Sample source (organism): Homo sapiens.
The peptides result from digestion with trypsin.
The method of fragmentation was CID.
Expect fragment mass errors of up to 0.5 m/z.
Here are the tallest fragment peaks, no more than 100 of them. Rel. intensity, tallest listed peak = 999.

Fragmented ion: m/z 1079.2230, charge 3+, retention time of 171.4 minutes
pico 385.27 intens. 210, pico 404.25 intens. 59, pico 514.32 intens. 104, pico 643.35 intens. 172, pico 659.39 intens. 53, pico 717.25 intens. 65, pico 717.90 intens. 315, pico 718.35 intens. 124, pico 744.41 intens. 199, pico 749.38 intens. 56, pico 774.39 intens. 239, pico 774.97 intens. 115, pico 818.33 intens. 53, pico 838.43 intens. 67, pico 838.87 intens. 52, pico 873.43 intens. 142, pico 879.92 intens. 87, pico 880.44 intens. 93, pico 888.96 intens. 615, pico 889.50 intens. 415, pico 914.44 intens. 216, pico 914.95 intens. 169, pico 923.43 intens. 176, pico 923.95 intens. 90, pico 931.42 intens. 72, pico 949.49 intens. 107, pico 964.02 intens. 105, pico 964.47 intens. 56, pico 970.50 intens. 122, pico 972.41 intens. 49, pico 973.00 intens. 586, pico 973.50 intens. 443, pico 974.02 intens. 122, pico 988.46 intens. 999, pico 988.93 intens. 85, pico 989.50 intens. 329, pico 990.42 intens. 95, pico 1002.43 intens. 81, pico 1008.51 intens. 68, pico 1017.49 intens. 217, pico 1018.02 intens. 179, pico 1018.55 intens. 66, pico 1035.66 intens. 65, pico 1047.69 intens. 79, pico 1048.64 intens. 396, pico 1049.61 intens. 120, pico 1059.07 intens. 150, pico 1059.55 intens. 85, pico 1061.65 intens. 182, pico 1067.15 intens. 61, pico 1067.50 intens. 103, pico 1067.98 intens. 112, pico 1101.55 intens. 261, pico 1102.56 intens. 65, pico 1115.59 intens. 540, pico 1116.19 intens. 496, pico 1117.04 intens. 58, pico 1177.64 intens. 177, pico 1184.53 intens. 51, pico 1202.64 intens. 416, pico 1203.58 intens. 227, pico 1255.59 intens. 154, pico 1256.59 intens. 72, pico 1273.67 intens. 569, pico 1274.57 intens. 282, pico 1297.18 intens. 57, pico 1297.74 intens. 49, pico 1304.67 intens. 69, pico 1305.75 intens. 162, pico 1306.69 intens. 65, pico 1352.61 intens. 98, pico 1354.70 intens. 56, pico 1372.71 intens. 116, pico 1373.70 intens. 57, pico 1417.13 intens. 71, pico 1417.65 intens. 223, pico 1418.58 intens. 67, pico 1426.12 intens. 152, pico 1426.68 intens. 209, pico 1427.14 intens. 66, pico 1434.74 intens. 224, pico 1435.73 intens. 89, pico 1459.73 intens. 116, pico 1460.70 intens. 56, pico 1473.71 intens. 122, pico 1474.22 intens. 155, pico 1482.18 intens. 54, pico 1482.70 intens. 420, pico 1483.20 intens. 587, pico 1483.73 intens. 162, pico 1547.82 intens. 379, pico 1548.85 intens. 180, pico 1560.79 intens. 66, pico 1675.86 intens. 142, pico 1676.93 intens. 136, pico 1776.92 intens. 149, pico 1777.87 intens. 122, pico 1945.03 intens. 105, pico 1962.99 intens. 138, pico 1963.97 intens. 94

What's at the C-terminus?
It is arginine (R).

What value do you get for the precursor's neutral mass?
It is 3234.647 Da, since (m/z − 1.00728) × 3 gives that value.

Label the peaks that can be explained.
- 385.27: y3 +LPR
- 514.32: y4 +E
- 643.35: y5 +E
- 744.41: y6 +T
- 873.43: y7 +E
- 988.46: y8 +D
- 1101.55: y9 +L
- 1202.64: y10 +T
- 1273.67: y11 +A
- 1372.71: y12 +V
- 1459.73: y13 +S
- 1560.79: y14 +T
- 404.25: b1 +(+304.21)-V
- 749.38: b4 +MVD
- 949.49: b6 +SL
- 1048.64: b7 +V
- 1177.64: b8 +E
- 1305.75: b9 +Q
- 1434.74: b10 +E
- 717.90: b10(2+)
- 1547.82: b11 +I
- 774.39: b11(2+)
- 1675.86: b12 +Q
- 838.43: b12(2+)
- 1776.92: b13 +T
- 888.96: b13(2+)
- 1962.99: b15 +SV
- 1017.49: b16(2+) +A
- 1067.98: b17(2+) +T
- 1297.18: b21(2+)
- 1426.68: b23(2+) +EE
- 1483.20: b24(2+) +L
- 970.50: y8-H2O
- 1184.53: y10-H2O
- 1255.59: y11-H2O
- 1354.70: y12-H2O
- 1945.03: b15-H2O
- 973.00: b15-H2O(2+)
- 1008.51: b16-H2O(2+)
- 1059.07: b17-H2O(2+)
- 1115.59: b18-H2O(2+)
- 1473.71: b24-H2O(2+)
- 1049.61: b7 13C
- 1102.56: y9 13C
- 1203.58: y10 13C
- 1274.57: y11 13C
- 1306.69: b9 13C
- 1373.70: y12 13C
- 1435.73: b10 13C
- 1460.70: y13 13C
- 1548.85: b11 13C
- 1676.93: b12 13C
- 1777.87: b13 13C
- 1963.97: b15 13C

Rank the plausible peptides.
(+304.21)-VMVDSLVEQEIQTSVATLDETEELPR
Confidence in the match: secure, 99%

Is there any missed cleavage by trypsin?
No missed cleavages.

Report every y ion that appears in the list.
y3, y4, y5, y6, y7, y8, y9, y10, y11, y12, y13 and y14.